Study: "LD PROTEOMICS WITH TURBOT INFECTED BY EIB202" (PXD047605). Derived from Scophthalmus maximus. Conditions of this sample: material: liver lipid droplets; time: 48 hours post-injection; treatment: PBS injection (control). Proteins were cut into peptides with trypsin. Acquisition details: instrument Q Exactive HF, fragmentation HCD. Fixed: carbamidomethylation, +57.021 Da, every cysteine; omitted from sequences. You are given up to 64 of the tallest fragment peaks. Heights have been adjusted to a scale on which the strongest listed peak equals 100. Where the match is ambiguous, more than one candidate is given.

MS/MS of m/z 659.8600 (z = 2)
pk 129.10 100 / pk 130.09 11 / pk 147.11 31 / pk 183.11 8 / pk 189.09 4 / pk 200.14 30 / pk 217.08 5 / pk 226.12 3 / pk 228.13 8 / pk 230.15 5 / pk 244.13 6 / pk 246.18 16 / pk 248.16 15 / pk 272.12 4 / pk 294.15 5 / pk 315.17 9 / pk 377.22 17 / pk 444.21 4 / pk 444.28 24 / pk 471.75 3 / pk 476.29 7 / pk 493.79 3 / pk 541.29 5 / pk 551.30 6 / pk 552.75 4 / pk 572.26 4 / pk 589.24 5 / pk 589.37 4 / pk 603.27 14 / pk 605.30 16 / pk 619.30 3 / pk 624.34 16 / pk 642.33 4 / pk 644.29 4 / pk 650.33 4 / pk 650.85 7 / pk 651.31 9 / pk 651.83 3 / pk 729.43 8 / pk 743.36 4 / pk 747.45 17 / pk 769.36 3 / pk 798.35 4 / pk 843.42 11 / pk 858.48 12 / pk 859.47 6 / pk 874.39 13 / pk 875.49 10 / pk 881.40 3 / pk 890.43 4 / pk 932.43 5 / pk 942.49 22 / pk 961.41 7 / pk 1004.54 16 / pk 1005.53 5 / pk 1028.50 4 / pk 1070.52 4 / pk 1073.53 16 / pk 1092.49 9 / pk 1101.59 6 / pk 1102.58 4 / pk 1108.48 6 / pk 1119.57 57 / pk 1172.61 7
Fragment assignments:
| m/z | ion |
|---|---|
| 147.11 | y(1) +K |
| 246.18 | y(2) +V |
| 377.22 | y(3) +M |
| 476.29 | y(4) +V |
| 589.37 | y(5) +L |
| 747.45 | y(7) +SA |
| 875.49 | y(8) +Q |
| 1004.54 | y(9) +E |
| 1119.57 | y(10) +D |
| 624.34 | y(11)(2+) +K |
| 200.14 | b(2) +AK |
| 315.17 | b(3) +D |
| 444.21 | b(4) +E |
| 572.26 | b(5) +Q |
| 843.42 | b(8) +SAL |
| 942.49 | b(9) +V |
| 471.75 | b(9)(2+) |
| 1073.53 | b(10) +M |
| 1172.61 | b(11) +V |
| 129.10 | y(1)-H2O |
| 130.09 | y(1)-NH3 |
| 729.43 | y(7)-H2O |
| 858.48 | y(8)-NH3 |
| 183.11 | b(2)-NH3 |
| 650.85 | p-H2O(2+) |
| 244.13 | int(KD) |
Plausible peptides:
1. AKDEQSALVMVK [probable]
Formula: C56H99N15O19S | Calculated monoisotopic mass: 1317.6962 Da | Precursor error: +7.0 ppm | Cleavages seen: 10 of 11 | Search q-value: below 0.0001
Likely co-fragmented peptide: SEDKEWVPVTK (2+), giving b(2) 217.08, y(2) 248.16, y(4) 444.28, b(5) 589.24, b(7) 874.39, b(9) 1070.52, y(9) 1101.59